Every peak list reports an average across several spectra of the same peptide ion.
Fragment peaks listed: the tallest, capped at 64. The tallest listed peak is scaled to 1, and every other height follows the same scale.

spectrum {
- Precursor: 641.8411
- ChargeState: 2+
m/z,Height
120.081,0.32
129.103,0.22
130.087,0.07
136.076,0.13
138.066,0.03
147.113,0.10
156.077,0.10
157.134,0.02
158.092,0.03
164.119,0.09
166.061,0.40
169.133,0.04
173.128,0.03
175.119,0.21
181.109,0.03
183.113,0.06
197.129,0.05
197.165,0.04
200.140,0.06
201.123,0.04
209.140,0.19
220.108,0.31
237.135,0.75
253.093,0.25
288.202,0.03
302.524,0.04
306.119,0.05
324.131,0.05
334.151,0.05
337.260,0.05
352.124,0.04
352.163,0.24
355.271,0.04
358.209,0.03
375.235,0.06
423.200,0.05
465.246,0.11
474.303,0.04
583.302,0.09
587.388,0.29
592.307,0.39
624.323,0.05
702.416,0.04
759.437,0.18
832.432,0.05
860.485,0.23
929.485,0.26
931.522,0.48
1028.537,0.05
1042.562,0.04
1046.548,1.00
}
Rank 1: VHDATGDIVSLR - 99%
PTMs: none | Chemical formula: C54H91N17O19
Labelled peaks: 158.092 is y1-NH3+ | 173.128 is int(SL-CO) | 175.119 is y1+ | 183.113 is int(SL-H2O) | 201.123 is int(SL) | 209.140 is a2+ | 237.135 is b2+ | 253.093 is int(HD) | 288.202 is y2+ | 324.131 is int(HDA) | 334.151 is b3-H2O+ | 352.163 is b3+ | 358.209 is y3-NH3+ | 375.235 is y3+ | 423.200 is b4+ | 474.303 is y4+ | 583.302 is y11-H2O++ | 587.388 is y5+ | 592.307 is y11++ | 702.416 is y6+ | 759.437 is y7+ | 860.485 is y8+ | 931.522 is y9+ | 1028.537 is y10-H2O+ | 1046.548 is y10+

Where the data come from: Derived from Escherichia coli. The data were collected using HCD fragmentation.